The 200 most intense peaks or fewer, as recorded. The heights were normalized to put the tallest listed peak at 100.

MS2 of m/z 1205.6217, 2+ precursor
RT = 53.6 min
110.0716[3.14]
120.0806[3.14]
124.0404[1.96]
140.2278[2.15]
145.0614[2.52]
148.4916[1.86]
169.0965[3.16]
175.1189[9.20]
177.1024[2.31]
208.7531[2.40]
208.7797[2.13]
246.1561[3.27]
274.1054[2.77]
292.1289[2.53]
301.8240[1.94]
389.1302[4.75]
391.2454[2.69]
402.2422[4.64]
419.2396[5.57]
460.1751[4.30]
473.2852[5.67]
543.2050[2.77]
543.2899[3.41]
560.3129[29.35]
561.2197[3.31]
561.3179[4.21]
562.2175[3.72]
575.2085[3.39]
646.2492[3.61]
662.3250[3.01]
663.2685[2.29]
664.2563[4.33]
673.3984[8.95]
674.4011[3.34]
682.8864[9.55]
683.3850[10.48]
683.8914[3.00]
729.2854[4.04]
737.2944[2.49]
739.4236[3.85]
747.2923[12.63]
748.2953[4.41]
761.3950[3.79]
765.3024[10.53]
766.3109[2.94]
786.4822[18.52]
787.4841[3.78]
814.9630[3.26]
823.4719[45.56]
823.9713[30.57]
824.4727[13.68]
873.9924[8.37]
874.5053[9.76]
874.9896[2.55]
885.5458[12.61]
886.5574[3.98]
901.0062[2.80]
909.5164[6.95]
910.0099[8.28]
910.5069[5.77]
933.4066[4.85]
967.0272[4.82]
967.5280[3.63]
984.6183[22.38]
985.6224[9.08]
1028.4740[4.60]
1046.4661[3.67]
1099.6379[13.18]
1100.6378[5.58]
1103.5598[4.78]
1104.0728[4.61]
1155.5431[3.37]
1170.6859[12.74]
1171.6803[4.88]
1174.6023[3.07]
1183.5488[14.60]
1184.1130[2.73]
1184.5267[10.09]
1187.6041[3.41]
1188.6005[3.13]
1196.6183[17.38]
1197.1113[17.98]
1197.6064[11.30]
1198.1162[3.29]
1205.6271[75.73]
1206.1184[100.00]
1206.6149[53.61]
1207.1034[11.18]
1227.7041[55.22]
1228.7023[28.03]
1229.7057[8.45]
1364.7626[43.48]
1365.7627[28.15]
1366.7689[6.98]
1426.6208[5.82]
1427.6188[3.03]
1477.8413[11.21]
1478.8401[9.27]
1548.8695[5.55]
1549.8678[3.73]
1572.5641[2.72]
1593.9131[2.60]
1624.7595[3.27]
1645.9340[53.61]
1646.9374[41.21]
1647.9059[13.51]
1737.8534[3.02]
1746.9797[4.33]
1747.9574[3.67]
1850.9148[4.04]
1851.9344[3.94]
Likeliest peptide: GFSGEDATPALHGADVVLISAGVAR
Probability: 99%
Alternative assignments: none
Chemical formula: C105H168N30O35; Error: +0.0 ppm; Intensity explained: 90%; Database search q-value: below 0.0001
Assignments: 110.0716 [immonium H], 120.0806 [immonium F], 145.0614 [int SG], 169.0965 [int PA], 175.1189 [y1], 177.1024 [a2], 246.1561 [y2], 274.1054 [int SGE], 292.1289 [b3], 389.1302 [int SGED], 402.2422 [y4], 419.2396 [int PALH], 460.1751 [b5-H2O], 473.2852 [y5], 543.2899 [y6-NH3], 560.3129 [y6], 561.3179 [y6 iso1], 575.2085 [b6-H2O], 646.2492 [b7-H2O], 664.2563 [b7], 673.3984 [y7], 674.4011 [y7 iso1], 682.8864 [y14^2], 683.3850 [y14^2 iso1], 683.8914 [y14^2 iso2], 739.4236 [y15^2], 747.2923 [b8-H2O], 748.2953 [b8-H2O iso1], 765.3024 [b8], 766.3109 [b8 iso1], 786.4822 [y8], 787.4841 [y8 iso1], 814.9630 [y17-NH3^2], 823.4719 [y17^2], 823.9713 [y17^2 iso1], 824.4727 [y17^2 iso2], 873.9924 [y18^2], 885.5458 [y9], 901.0062 [y19-NH3^2], 909.5164 [y19^2], 910.0099 [y19^2 iso1], 910.5069 [y19^2 iso2], 933.4066 [b10], 967.0272 [y20^2], 967.5280 [y20^2 iso1], 984.6183 [y10], 985.6224 [y10 iso1], 1028.4740 [b11-H2O], 1046.4661 [b11], 1099.6379 [y11], 1100.6378 [y11 iso1], 1103.5598 [y23^2], 1155.5431 [a12], 1170.6859 [y12], 1171.6803 [y12 iso1], 1183.5488 [b12], 1196.6183 [precursor-H2O^2], 1197.1113 [precursor-H2O^2 iso1], 1197.6064 [precursor-H2O^2 iso2], 1198.1162 [precursor-H2O^2 iso3], 1205.6271 [precursor^2], 1206.1184 [precursor^2 iso1], 1206.6149 [precursor^2 iso2], 1227.7041 [y13], 1228.7023 [y13 iso1], 1229.7057 [y13 iso2], 1364.7626 [y14], 1365.7627 [y14 iso1], 1366.7689 [y14 iso2], 1426.6208 [b15], 1427.6188 [b15 iso1], 1477.8413 [y15], 1478.8401 [y15 iso1], 1548.8695 [y16], 1549.8678 [y16 iso1], 1624.7595 [b17], 1645.9340 [y17], 1646.9374 [y17 iso1], 1737.8534 [b18], 1746.9797 [y18], 1850.9148 [b19]

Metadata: Digest: trypsin. Instrument: Q Exactive, HCD.